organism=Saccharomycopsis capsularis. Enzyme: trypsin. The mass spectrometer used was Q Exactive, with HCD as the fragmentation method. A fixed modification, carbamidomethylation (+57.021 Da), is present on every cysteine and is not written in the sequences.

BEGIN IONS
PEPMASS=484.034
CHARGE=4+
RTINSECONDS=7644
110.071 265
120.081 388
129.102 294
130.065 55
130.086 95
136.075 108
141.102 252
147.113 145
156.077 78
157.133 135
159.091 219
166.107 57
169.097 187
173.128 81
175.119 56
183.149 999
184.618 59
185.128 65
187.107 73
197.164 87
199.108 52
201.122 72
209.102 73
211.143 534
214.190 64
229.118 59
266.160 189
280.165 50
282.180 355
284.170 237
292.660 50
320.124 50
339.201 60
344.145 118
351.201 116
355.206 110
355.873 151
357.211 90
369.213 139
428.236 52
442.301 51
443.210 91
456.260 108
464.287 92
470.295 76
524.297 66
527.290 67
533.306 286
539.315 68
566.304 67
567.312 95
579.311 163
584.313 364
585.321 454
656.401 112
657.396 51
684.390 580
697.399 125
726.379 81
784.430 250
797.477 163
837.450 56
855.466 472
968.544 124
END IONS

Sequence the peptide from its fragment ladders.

Converting the precursor at m/z 484.034 (4+) to neutral mass gives 1932.107 Da.

y ladder as read from the C-terminus, with water plus a proton (19.018) as the base:
y1 147.113: +128.095 = K
y2 284.170: +137.057 = H
y3 355.206: +71.036 = A
y4 456.260: +101.054 = T
y5 527.290: +71.030 = A
y6 584.313: +57.023 = G
y7 697.399: +113.086 = L/I
y8 784.430: +87.031 = S
y9 855.466: +71.036 = A
y10 968.544: +113.078 = L/I
End of the y ladder to MH+: 964.57 = a stretch that the mass alone does not identify

b series, read from the N-terminus, beginning at a proton (1.007):
b(n) 357.211: +356.204 = a stretch that the mass alone does not identify
b(n) 470.295: +113.084 = L/I
b(n) 585.321: +115.026 = D
b(n) 684.390: +99.069 = V
b(n) 797.477: +113.087 = L/I

Across the two ladders, b 797.477 to the complement of y 968.544: 168.10 = a gap that could be A + P

Sequence with mass gaps: [gap 356.204]LDVL[gap 168.10]LASLGATAHK. L is written for L/I.

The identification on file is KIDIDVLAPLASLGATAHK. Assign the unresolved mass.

The gap of 356.204 is KID, calculated 356.206.
The gap of 168.10 is AP, calculated 168.090.
Calculated mass 1932.104 Da; observed 1932.107 Da.

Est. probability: 0.99
Explained peaks: y1+ +K (147.113); y2+ +H (284.170); y3+ +A (355.206); y4+ +T (456.260); y5+ +A (527.290); y6+ +G (584.313); y6++ (292.660); y7+ +L (697.399); y8+ +S (784.430); y9+ +A (855.466); y9++ (428.236); y10+ +L (968.544); y11++ +P (533.306); y11+++ (355.873); b3+ +KID (357.211); b4+ +I (470.295); b5+ +D (585.321); b6+ +V (684.390); b7+ +L (797.477); y1-H2O+ (129.102); y1-NH3+ (130.086); y2-H2O+ (266.160); y6-H2O+ (566.304); y9-H2O+ (837.450); y11-H2O++ (524.297); b3-H2O+ (339.201); b5-H2O+ (567.312); a2+ (214.190); a4+ (442.301); internal-AP-CO (141.102); internal-LA-CO (157.133); internal-AP (169.097); internal-SL-CO (173.128); internal-PL-CO (183.149); internal-LA (185.128); internal-SL (201.122); internal-AH (209.102); internal-PL (211.143); internal-ID (229.118); internal-LAP (282.180); internal-DID (344.145); internal-PLAS (369.213); internal-DIDV (443.210); internal-PLASLG (539.315); imm(H) (110.071)